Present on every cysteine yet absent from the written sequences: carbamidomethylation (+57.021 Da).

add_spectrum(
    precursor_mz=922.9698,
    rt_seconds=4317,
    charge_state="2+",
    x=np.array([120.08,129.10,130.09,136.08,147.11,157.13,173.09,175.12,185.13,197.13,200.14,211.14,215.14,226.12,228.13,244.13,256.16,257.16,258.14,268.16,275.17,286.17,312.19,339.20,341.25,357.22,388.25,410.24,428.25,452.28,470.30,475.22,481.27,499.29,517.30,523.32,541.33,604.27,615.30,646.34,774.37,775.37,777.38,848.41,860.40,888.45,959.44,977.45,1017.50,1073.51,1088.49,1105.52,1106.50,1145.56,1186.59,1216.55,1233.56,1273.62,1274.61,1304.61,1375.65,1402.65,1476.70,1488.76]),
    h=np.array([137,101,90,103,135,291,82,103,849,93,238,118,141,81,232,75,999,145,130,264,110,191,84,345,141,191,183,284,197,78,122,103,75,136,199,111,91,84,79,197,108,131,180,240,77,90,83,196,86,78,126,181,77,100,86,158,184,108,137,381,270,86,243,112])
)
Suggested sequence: LAALTAAQQEAMEELQK
Confidence: 0.99
Next best: none in contention
Modified residues: none
Backbone bonds with an ion: 15 of 16
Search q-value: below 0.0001
Taxon: Mus musculus
Neutral mass: 1843.925 Da
Order taken from the database: L1-A2
Peak assignments: y1-H2O 129.10; y1-NH3 130.09; y1 147.11; a2 157.13; internal-TA 173.09; b2 185.13; internal-LT-H2O 197.13; internal-LT 215.14; internal-TAA-H2O 226.12; internal-TAA 244.13; b3 256.16; y2-NH3 258.14; internal-ALT-H2O 268.16; y2 275.17; internal-ALT 286.17; y3 388.25; b5-H2O 452.28; b5 470.30; y4-H2O 499.29; y4 517.30; b6-H2O 523.32; b6 541.33; y5 646.34; y6 777.38; y7 848.41; y8-H2O 959.44; y8 977.45; y9-NH3 1088.49; y9 1105.52; y10-NH3 1216.55; y10 1233.56; y11 1304.61; y12 1375.65; y13 1476.70

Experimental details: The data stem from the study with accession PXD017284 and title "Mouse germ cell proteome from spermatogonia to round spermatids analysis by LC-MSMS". The analysed material came from Mus musculus. enzyme=trypsin. Fragmentation: HCD; instrument: Q Exactive HF.